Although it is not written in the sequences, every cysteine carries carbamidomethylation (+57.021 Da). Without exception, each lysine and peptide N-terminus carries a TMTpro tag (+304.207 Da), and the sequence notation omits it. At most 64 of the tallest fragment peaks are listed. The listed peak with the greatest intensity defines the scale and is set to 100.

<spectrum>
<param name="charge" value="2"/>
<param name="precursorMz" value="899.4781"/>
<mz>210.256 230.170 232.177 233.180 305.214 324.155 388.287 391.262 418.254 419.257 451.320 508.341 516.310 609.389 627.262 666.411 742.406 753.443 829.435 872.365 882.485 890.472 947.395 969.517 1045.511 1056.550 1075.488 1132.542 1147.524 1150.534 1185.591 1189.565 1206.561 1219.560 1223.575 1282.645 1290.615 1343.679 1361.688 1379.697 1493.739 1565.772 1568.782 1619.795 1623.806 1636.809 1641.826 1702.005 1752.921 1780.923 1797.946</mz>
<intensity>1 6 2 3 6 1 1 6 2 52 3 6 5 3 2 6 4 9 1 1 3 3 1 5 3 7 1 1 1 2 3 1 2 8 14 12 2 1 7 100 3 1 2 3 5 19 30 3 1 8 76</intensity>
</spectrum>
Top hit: NPPESSESGTGK
Confidence in the match: very high
Molecular formula: C63[13C]14H126N16[15N]4O28 | Backbone bonds with an ion: 11 of 11 | Protein match: Eukaryotic translation initiation factor 5 (EIF5, A0A9F2R0N8) | Protein positions: 144-155 | Taxon: Python bivittatus | Observed mass: 1796.942 Da | Order not shown by the fragments: none
Peak labels: [(1379.697, "y11"), (1797.946, "prec"), (419.257, "b1"), (1282.645, "y10"), (753.443, "y5"), (1361.688, "y11-H2O"), (1056.550, "y8"), (391.262, "a1"), (508.341, "y2"), (305.214, "whole tag"), (666.411, "y4"), (516.310, "b2"), (969.517, "y7"), (742.406, "b4"), (609.389, "y3"), (451.320, "y1"), (890.472, "prec-H2O²⁺"), (882.485, "y6"), (1045.511, "b7"), (1185.591, "y9"), (1290.615, "b10"), (627.262, "int PPESSE"), (1132.542, "b8"), (829.435, "b5"), (324.155, "int PPE"), (1189.565, "b9")]

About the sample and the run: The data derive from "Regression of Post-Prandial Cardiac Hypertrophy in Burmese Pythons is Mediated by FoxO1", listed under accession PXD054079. Sample: Python bivittatus. Ventricle lysed in SDS buffer, reduced/alkylated, SP3 digestion with Lys-C/trypsin, TMTpro 16-plex labelling, high-pH reversed-phase fractionation into 12 fractions, nano C18 LC on Q Exactive HF-X, HCD MS2 data-dependent top-15. Sample details: material: heart ventricle tissue; mixed: pooled feeding timepoints (TMT multiplex). The digesting enzyme was trypsin. Instrument | Q Exactive HF-X. Peaks come from MaxQuant's processed lists, in which most multiply charged fragments are given as 1+.